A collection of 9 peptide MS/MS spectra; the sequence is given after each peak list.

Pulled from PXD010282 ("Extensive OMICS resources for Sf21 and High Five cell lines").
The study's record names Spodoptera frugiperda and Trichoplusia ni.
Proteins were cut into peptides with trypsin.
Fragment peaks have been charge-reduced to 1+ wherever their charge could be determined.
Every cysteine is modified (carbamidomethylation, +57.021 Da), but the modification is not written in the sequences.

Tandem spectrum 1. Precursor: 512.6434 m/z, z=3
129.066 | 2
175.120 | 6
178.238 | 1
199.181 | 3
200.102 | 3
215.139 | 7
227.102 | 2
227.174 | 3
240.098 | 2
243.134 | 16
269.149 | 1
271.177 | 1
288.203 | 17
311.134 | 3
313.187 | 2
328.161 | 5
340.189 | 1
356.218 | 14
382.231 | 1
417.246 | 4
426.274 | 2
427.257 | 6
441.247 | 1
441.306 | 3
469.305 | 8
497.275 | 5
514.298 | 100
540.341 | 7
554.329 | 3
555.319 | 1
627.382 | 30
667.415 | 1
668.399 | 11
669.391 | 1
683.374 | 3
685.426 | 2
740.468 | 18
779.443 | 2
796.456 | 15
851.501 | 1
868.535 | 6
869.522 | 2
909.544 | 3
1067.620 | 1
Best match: LELIAQQLLPEIR
Certainty: confident, 99%
Precursor error: +0.1 ppm; Bond coverage: 11 of 12; Observed mass: 1534.908 Da
Assigned peaks: 175.120 y1+, 288.203 y2+, 417.246 y3+, 514.298 y4+, 627.382 y5+, 740.468 y6+, 868.535 y7+, 1067.620 y9+, 243.134 b2+, 356.218 b3+, 469.305 b4+, 540.341 b5+, 668.399 b6+, 796.456 b7+, 909.544 b8+, 271.177 y2-NH3+, 497.275 y4-NH3+, 851.501 y7-NH3+, 215.139 a2+, 441.306 a4+, 199.181 LI-CO internal, 200.102 AQ internal, 227.102 PE internal, 227.174 LI internal, 313.187 IAQ internal, 328.161 AQQ internal, 340.189 LPE internal, 426.274 LIAQ internal, 427.257 ELIA internal, 441.247 IAQQ internal

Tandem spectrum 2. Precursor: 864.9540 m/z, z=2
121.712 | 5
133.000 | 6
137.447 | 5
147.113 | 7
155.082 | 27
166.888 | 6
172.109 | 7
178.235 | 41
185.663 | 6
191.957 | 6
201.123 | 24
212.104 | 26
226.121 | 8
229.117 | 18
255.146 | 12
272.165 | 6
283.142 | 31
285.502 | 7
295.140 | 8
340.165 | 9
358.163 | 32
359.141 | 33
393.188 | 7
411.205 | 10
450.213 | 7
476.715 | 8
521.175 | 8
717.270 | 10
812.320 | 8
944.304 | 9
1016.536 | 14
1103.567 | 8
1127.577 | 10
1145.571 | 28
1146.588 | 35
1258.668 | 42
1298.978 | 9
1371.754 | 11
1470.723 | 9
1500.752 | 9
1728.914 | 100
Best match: DLELIENDRLEELK
Certainty: fairly confident, 90%
Precursor error: -0.4 ppm; Bond coverage: 6 of 13; Observed mass: 1727.893 Da
Assigned peaks: 147.113 y1+, 1016.536 y8+, 1145.571 y9+, 1258.668 y10+, 1371.754 y11+, 229.117 b2+, 358.163 b3+, 1127.577 y9-H2O+, 201.123 a2+, 1728.914 prec+

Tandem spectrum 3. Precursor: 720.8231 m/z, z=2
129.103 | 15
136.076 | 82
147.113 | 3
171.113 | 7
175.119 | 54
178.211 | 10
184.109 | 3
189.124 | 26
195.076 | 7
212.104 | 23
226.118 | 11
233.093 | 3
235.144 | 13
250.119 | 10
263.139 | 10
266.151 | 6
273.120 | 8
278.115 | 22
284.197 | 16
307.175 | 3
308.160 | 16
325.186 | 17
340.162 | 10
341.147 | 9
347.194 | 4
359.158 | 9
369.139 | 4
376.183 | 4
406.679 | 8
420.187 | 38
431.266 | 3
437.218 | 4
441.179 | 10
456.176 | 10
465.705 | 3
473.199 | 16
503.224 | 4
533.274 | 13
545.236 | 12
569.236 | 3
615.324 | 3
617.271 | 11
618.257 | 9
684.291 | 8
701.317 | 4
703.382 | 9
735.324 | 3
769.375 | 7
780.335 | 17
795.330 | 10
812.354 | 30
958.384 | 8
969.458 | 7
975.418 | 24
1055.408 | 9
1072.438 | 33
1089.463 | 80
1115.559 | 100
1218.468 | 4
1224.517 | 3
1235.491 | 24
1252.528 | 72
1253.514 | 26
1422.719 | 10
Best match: DKDNPNQYNYVA
Certainty: confident, 99%
Precursor error: -0.1 ppm; Bond coverage: 7 of 11; Observed mass: 1439.632 Da
Assigned peaks: 189.124 y2+, 359.158 b3+, 473.199 b4+, 684.291 b6+, 812.354 b7+, 406.679 b7++, 975.418 b8+, 1089.463 b9+, 545.236 b9++, 1252.528 b10+, 171.113 y2-H2O+, 226.118 b2-H2O+, 341.147 b3-H2O+, 456.176 b4-NH3+, 795.330 b7-NH3+, 958.384 b8-NH3+, 1072.438 b9-NH3+, 1235.491 b10-NH3+, 618.257 b10-NH3++, 184.109 NP-CO internal, 212.104 NP internal, 235.144 YV-CO internal, 250.119 YN-CO internal, 263.139 YV internal, 278.115 YN internal, 340.162 PNQ internal, 441.179 YNY internal, 503.224 PNQY internal, 569.236 QYNY internal, 617.271 PNQYN internal, 780.335 PNQYNY internal, 136.076 Imm-Y

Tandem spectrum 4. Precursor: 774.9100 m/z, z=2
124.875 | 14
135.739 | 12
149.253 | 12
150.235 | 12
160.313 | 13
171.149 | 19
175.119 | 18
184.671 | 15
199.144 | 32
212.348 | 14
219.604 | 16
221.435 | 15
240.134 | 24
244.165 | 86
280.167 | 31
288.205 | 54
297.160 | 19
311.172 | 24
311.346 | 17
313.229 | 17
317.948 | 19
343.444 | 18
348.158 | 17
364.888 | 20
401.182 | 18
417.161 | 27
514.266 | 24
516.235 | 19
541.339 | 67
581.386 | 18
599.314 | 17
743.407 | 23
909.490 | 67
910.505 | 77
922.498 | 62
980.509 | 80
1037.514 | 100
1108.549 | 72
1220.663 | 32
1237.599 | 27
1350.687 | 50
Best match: VVLEAGPEHVSQQR
Certainty: fairly confident, 90%
Precursor error: -0.1 ppm; Bond coverage: 6 of 13; Observed mass: 1547.805 Da
Assigned peaks: 175.119 y1+, 980.509 y8+, 1037.514 y9+, 1108.549 y10+, 1237.599 y11+, 1350.687 y12+, 199.144 b2+, 599.314 y5-H2O+, 171.149 a2+

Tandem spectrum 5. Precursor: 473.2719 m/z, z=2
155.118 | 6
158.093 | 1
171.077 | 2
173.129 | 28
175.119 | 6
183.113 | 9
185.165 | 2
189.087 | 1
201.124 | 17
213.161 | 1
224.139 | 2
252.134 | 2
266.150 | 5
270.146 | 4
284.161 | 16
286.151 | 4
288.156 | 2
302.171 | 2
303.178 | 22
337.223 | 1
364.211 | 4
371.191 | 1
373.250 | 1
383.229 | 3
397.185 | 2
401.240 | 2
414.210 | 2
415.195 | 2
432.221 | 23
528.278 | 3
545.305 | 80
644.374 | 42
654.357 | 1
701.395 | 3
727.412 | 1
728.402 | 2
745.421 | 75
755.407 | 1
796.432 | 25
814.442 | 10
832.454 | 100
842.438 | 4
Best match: ISTVIEQR
Certainty: confident, 99%
Precursor error: +0.2 ppm; Bond coverage: 7 of 7; Observed mass: 944.529 Da
Assigned peaks: 175.119 y1+, 303.178 y2+, 432.221 y3+, 545.305 y4+, 644.374 y5+, 745.421 y6+, 832.454 y7+, 201.124 b2+, 302.171 b3+, 401.240 b4+, 158.093 y1-NH3+, 286.151 y2-NH3+, 414.210 y3-H2O+, 415.195 y3-NH3+, 528.278 y4-NH3+, 727.412 y6-H2O+, 728.402 y6-NH3+, 364.211 y6-H2O++, 814.442 y7-H2O+, 183.113 b2-H2O+, 284.161 b3-H2O+, 383.229 b4-H2O+, 173.129 a2+, 171.077 ST-H2O internal, 185.165 VI-CO internal, 189.087 ST internal, 213.161 VI internal, 270.146 STV-H2O internal, 288.156 STV internal, 371.191 IEQ internal

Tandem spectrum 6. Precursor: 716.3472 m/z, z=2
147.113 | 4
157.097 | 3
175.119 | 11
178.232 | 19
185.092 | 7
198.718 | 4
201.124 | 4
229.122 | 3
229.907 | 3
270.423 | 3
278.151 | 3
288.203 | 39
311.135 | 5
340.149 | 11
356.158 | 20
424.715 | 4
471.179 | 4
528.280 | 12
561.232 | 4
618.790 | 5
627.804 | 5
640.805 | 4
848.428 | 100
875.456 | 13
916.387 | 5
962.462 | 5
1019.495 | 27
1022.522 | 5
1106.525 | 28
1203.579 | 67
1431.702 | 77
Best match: IDPSGNPGQYDIR
Certainty: confident, 99%
Precursor error: +0.6 ppm; Bond coverage: 7 of 12; Observed mass: 1430.680 Da
Assigned peaks: 175.119 y1+, 288.203 y2+, 848.428 y7+, 424.715 y7++, 962.462 y8+, 1019.495 y9+, 1106.525 y10+, 1203.579 y11+, 229.122 b2+, 201.124 a2+, 157.097 PS-CO internal, 185.092 PS internal, 356.158 PSGN internal, 561.232 PGQYD internal

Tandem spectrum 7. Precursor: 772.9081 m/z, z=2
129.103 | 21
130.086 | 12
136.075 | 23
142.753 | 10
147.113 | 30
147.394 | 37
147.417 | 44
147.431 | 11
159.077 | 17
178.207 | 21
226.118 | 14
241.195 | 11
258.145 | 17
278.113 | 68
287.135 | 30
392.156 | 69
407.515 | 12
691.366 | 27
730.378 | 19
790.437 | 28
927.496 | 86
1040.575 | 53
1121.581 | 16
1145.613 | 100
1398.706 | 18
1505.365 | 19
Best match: YNNLLHVNSTLEK
Certainty: confident, 99%
Precursor error: +1.4 ppm; Bond coverage: 7 of 12; Observed mass: 1543.802 Da
Assigned peaks: 147.113 y1+, 691.366 y6+, 790.437 y7+, 927.496 y8+, 1040.575 y9+, 278.113 b2+, 392.156 b3+, 1398.706 b12+, 129.103 y1-H2O+, 130.086 y1-NH3+, 258.145 y2-H2O+, 136.075 Imm-Y

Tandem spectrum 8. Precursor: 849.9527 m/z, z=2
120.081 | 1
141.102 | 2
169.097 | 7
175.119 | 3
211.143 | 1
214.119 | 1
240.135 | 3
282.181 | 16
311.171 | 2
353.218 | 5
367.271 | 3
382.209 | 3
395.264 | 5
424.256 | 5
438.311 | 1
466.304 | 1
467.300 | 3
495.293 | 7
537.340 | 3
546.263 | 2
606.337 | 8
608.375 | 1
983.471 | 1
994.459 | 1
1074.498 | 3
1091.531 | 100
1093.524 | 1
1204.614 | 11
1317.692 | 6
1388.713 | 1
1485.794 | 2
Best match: AAAPALIPLCDGNIFR
Certainty: confident, 99%
Precursor error: -0.9 ppm; Bond coverage: 7 of 15; Observed mass: 1697.891 Da
Assigned peaks: 175.119 y1+, 606.337 y5+, 1091.531 y9+, 546.263 y9++, 1204.614 y10+, 1317.692 y11+, 1485.794 y13+, 214.119 b3+, 311.171 b4+, 382.209 b5+, 495.293 b6+, 608.375 b7+, 1074.498 y9-NH3+, 467.300 a6+, 141.102 AP-CO internal, 169.097 AP internal, 211.143 IP internal, 240.135 AAP internal, 282.181 PAL internal, 353.218 APAL internal, 395.264 PALI internal, 120.081 Imm-F

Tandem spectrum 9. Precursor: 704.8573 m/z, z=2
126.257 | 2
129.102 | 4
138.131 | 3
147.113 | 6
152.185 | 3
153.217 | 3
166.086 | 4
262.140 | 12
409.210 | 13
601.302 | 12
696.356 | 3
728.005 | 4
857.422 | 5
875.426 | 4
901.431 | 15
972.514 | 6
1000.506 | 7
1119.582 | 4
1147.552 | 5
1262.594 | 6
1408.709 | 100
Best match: RVSEEATQVFDK
Certainty: fairly confident, 90%
Precursor error: +0.5 ppm; Bond coverage: 5 of 11; Observed mass: 1407.700 Da
Assigned peaks: 147.113 y1+, 262.140 y2+, 409.210 y3+, 601.302 b5+, 901.431 b8+, 1000.506 b9+, 1147.552 b10+, 1262.594 b11+, 129.102 y1-H2O+, 972.514 a9+, 1119.582 a10+, 696.356 prec-NH3++, 1408.709 prec+